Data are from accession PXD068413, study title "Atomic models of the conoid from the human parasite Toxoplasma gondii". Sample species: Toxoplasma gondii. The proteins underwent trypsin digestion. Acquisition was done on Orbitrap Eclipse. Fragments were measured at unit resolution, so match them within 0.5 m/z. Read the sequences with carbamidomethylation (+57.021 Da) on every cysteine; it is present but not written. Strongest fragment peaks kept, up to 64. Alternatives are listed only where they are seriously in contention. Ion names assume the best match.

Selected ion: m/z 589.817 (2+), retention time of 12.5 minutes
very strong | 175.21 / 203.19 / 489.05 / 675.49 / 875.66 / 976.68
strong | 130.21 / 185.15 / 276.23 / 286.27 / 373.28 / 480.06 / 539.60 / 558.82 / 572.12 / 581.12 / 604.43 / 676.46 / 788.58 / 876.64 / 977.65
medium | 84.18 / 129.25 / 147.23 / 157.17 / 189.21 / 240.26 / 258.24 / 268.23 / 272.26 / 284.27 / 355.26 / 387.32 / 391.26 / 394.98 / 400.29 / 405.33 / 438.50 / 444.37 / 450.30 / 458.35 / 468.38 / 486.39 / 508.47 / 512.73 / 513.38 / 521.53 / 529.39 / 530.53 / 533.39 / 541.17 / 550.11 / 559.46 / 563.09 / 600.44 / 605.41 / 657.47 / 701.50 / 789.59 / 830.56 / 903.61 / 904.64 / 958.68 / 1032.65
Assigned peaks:
976.68 y9
675.49 y6
489.05 y9++
875.66 y8
175.21 a2
203.19 b2
977.65 y9 iso1
539.60 y10++
788.58 y7
604.43 y5
130.21 y1-NH3
286.27 b3-H2O
185.15 b2-H2O
876.64 y8 iso1
676.46 y6 iso1
581.12 precursor-H2O++
276.23 y2 or a3
373.28 b4-H2O
258.24 y2-H2O
533.39 y4
147.23 y1
789.59 y7 iso1
438.50 y8++
129.25 y1-H2O
903.61 b9
405.33 y3
605.41 y5 iso1
394.98 y7++
387.32 y3-H2O
486.39 b5-H2O
530.53 y10-H2O++
1032.65 b10
958.68 y9-H2O
391.26 b4
657.47 y6-H2O
904.64 b9 iso1
Top candidate: TTTSLAAKEEK - 99%
Formula: C49H87N13O20 | Calculated mass: 1177.6190 Da | Intensity explained: 77% | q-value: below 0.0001 | From protein: Uncharacterized protein (TGME49_245640, A0A125YPZ5) | Residues whose order the peaks leave open: none